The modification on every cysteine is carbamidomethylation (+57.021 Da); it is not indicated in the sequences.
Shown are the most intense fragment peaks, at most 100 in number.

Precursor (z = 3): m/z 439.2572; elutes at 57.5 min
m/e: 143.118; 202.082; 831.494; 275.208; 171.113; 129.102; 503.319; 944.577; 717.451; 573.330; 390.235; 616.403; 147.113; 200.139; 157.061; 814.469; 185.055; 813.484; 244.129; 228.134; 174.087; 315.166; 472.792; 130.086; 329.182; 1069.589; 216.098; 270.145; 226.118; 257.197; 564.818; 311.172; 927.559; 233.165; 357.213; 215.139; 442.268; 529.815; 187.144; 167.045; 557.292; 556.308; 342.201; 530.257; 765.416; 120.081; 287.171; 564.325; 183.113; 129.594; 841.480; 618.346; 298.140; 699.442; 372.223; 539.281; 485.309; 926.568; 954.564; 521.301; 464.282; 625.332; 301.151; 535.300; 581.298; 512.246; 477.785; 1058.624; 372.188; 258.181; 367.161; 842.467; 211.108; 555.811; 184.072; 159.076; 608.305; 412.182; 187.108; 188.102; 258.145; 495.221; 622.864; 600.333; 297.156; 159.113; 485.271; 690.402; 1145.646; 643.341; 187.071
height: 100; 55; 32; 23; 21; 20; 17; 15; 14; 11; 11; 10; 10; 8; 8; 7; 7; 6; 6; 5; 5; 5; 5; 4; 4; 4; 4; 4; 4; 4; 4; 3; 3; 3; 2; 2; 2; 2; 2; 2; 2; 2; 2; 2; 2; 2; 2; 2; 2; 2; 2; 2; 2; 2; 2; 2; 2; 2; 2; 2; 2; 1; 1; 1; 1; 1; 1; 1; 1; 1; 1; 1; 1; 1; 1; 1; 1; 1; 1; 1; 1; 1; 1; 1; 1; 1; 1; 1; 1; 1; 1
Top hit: GISVQASGIKVEK - 99%
Modified residues: none; Calculated monoisotopic mass: 1314.7507 Da; Intensity explained: 56%; Bonds covered: 9 of 12; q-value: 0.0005; Protein's organism: Trichoplusia ni; Measured neutral mass: 1314.750 Da; Order not fixed by the main ion series: G1-I2, K10-E12
Assignments: 129.102: y1-H2O | 130.086: y1-NH3 | 143.118: a2 | 147.113: y1 | 159.076: AS internal | 159.113: SV-CO internal | 171.113: b2 | 187.108: SV internal | 200.139: VQ-CO internal | 216.098: ASG internal | 228.134: VQ internal | 258.145: b3 | 297.156: SVQ-H2O internal | 315.166: SVQ internal | 329.182: ASGI internal | 357.213: b4 | 485.271: b5 | 485.309: y4-H2O | 503.319: y4 | 521.301: y10-NH3(2+) | 529.815: y10(2+) | 539.281: b6-NH3 | 556.308: b6 | 564.325: y11-H2O(2+) | 564.818: y11-NH3(2+) | 573.330: y11(2+) | 616.403: y5 | 625.332: b7-H2O | 643.341: b7 | 813.484: y8-H2O | 814.469: y8-NH3 | 831.494: y8 | 1058.624: y10 | 1145.646: y11

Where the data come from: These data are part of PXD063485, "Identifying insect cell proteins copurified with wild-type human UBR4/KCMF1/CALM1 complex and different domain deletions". The analysed material came from Trichoplusia ni. Experimental condition: strain: High Five cells; material: purified recombinant human UBR4/KCMF1/CALM1 complex with copurified insect proteins; extract: HisTrap affinity and size-exclusion purification. The peptides result from digestion with trypsin. The measurements used Orbitrap Exploris 480 as the mass spectrometer and HCD for fragmentation.